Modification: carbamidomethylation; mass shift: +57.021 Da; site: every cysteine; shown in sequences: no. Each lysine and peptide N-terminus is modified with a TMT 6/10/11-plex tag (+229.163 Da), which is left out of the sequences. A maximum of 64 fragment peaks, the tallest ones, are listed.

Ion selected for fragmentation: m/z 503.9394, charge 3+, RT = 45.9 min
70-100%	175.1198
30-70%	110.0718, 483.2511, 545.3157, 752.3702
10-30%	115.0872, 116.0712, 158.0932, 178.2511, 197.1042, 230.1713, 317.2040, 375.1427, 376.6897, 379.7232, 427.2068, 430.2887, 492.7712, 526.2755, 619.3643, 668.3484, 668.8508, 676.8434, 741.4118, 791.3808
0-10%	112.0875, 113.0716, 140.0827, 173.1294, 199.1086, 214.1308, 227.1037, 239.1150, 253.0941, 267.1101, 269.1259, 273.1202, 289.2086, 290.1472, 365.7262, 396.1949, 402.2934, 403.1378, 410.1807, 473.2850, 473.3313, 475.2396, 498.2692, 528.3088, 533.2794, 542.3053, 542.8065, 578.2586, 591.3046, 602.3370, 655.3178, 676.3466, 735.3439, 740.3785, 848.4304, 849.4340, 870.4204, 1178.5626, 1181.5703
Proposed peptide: SIDGRPEVHDR 99%
Modified residues: only the fixed ones
Chemical formula: C60[13C]4H105N20[15N]O21
Calculated mass: 1508.7898 Da
Precursor error: +4.3 ppm
Bond coverage: 10 of 10
Protein: Radical SAM domain protein (Dhaf_4919, B8G0H7)
Location: 227-237
Stretches of unproven order: none
Peak assignments: 175.12 y1 | 290.15 y2 | 427.21 y3 | 526.28 y4 | 655.32 y5 | 752.37 y6 | 376.69 y6++ | 483.25 y8++ | 317.20 b1 | 430.29 b2 | 545.32 b3 | 602.34 b4 | 379.72 b5++ | 492.77 b7++ | 542.31 b8++ | 668.35 b10++ | 158.09 y1-NH3 | 273.12 y2-NH3 | 410.18 y3-NH3 | 735.34 y6-NH3 | 741.41 b5-NH3 | 289.21 a1 | 402.29 a2 | 498.27 precursor-NH3+++ | 199.11 internal-PE-CO | 214.13 internal-GR | 227.10 internal-PE | 253.09 internal-HD | 578.26 internal-PEVHD | 110.07 imm(H) | 112.09 imm(R-NH3) | 230.17 tag ion | 542.81 b8++ isotope | 668.85 b10++ isotope

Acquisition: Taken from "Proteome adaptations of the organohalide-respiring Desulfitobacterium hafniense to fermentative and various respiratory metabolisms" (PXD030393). Source organism: Desulfitobacterium hafniense DCB-2. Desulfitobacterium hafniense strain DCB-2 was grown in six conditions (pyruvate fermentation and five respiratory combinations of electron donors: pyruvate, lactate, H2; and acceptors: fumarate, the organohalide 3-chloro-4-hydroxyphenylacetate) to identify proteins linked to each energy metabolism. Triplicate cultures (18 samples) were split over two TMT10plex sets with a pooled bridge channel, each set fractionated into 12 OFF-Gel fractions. Recorded for this sample: strain: DCB-2; material: cells; extract: OFF-Gel peptide fraction; fraction: 04. Cleavage enzyme: trypsin. Spectra were recorded on Orbitrap Fusion Lumos using HCD fragmentation.